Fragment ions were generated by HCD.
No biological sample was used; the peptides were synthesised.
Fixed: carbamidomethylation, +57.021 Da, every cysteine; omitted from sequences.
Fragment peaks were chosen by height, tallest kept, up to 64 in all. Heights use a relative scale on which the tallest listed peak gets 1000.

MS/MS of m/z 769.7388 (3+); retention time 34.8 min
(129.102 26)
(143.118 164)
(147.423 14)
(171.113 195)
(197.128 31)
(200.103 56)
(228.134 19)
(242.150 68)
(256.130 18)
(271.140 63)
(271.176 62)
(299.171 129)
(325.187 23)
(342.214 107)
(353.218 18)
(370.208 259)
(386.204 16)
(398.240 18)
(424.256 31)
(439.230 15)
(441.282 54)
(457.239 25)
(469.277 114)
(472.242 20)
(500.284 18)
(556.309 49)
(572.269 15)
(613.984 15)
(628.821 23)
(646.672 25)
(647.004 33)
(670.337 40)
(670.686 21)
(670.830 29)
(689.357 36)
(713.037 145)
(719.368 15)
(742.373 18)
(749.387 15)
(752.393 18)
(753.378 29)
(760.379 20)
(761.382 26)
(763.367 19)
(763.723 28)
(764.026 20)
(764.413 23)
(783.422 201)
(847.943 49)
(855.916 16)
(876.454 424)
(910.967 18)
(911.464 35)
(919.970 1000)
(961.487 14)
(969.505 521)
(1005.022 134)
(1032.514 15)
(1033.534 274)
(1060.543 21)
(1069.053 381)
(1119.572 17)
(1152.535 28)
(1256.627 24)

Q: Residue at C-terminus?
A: K = lysine.

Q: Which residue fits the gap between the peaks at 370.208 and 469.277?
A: The step is 99.069; valine (V) has residue mass 99.068 and matches it.

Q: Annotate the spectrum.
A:
1119.572	y8
1256.627	y9 +H
628.821	y9++
783.422	y12++ +PLV
847.943	y13++ +E
876.454	y14++ +G
919.970	y15++ +S
969.505	y16++ +V
1005.022	y17++ +A
1033.534	y18++ +G
689.357	y18+++
1069.053	y19++ +A
713.037	y19+++
171.113	b2 +AV
242.150	b3 +A
299.171	b4 +G
370.208	b5 +A
469.277	b6 +V
556.309	b7 +S
742.373	b9 +GE
129.102	y1-H2O
910.967	y15-H2O++
911.464	y15-NH3++
1060.543	y19-NH3++
143.118	a2
271.176	a4
342.214	a5
441.282	a6
200.103	internal AGA
228.134	internal VAG

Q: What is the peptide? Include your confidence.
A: AVAGAVSGEPLVHWCTQQLRK (confidence 0.99)